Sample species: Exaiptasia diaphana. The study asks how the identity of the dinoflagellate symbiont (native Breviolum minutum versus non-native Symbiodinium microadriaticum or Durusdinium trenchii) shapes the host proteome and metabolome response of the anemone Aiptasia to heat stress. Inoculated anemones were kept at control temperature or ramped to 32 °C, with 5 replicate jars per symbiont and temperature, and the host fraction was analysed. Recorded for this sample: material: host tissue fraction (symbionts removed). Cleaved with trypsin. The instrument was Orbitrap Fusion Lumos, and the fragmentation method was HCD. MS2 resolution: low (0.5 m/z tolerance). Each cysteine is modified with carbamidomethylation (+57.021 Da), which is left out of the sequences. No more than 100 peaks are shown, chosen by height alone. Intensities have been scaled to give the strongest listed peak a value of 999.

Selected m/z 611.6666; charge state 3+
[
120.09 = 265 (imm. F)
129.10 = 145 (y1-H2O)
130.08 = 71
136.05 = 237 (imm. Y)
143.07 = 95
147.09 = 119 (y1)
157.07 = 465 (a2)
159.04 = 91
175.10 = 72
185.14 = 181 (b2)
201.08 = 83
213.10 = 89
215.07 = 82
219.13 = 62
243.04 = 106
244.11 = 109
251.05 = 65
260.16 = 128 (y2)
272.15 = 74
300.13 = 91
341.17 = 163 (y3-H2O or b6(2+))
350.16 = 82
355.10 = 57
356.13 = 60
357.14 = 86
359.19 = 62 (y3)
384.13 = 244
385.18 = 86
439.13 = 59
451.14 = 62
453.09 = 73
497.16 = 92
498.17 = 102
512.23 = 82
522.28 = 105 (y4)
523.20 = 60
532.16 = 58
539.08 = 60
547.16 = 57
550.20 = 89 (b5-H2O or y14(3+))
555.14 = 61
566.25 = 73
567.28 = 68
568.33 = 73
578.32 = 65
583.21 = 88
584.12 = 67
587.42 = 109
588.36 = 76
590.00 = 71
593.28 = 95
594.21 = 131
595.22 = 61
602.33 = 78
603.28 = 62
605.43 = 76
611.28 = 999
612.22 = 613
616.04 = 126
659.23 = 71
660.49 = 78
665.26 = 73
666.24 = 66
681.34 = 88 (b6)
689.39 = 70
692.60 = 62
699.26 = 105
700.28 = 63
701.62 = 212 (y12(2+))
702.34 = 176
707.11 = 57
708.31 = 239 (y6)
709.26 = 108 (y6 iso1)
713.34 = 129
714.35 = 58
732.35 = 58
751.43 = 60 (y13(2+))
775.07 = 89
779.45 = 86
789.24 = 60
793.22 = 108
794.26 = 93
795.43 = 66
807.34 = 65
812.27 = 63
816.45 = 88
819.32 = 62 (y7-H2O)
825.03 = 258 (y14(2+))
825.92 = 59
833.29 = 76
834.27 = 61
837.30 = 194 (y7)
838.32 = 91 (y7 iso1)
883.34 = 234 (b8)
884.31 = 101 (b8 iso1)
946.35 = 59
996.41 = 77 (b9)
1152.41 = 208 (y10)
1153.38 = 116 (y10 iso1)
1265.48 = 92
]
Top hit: AIFVHISDIEGEYVLK (99%)
Mods: none
Calculated mass: 1831.9720 Da
Share of listed intensity explained: 35%
Backbone bonds with an ion: 11 of 15
Protein match: CSD domain-containing protein (A0A913Y8L5)
Residues: 96-111
Organism: Exaiptasia diaphana
Precursor neutral mass: 1831.978 Da
Stretches of unproven order: A1-I2, H5-I6, S7-D8, G11-E12